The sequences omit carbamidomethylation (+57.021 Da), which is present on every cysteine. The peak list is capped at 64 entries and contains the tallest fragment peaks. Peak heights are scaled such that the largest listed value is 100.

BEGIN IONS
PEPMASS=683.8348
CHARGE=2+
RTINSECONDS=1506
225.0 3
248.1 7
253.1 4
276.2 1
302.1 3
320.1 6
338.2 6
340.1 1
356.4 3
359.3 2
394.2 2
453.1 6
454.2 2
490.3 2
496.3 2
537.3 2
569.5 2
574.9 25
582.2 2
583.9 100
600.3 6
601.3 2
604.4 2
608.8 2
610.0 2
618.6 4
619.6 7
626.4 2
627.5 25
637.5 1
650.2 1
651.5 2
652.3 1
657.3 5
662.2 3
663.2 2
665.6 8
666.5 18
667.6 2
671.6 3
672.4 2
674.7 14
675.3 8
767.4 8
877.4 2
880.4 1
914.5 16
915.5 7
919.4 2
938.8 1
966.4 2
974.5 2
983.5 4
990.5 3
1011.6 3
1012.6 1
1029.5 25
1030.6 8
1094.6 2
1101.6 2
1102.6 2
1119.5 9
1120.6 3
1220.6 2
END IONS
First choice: ISHN[+0.9840]FYNLETK
How sure: high
Alternatives: none found
Mods: deamidation on N4
Elemental formula: C62H91N15O20
Explained intensity: 72%
Cleavages seen: 10 of 10
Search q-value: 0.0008
Observed mass: 1365.655 Da
Order not shown by the fragments: none
Ions assigned:
y2 248.1
y4 490.3
y5 604.4
y6 767.4
y7 914.5
y8 1029.5
y9(2+) 583.9
y10(2+) 627.5
b3 338.2
b4 453.1
b5 600.3
b7 877.4
b8 990.5
b9 1119.5
b10 1220.6
y3-18 359.3
y8-18 1011.6
y9-18(2+) 574.9
b3-18 320.1
b9-18 1101.6
parent-18(2+) 674.7
b5 M+1 601.3
y7 M+1 915.5
y8-18 M+1 1012.6
y8 M+1 1030.6
b9-18 M+1 1102.6
b9 M+1 1120.6

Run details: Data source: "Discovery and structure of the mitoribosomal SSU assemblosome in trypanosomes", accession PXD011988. Organism(s): Trypanosoma brucei brucei TREU927. Experimental condition: strain: TREU927; material: affinity-purified mitoribosomal small subunit assembly intermediate. Proteolysis was carried out with trypsin. The peptides were measured on LTQ Orbitrap Elite. Expect fragment mass errors of up to 0.5 m/z.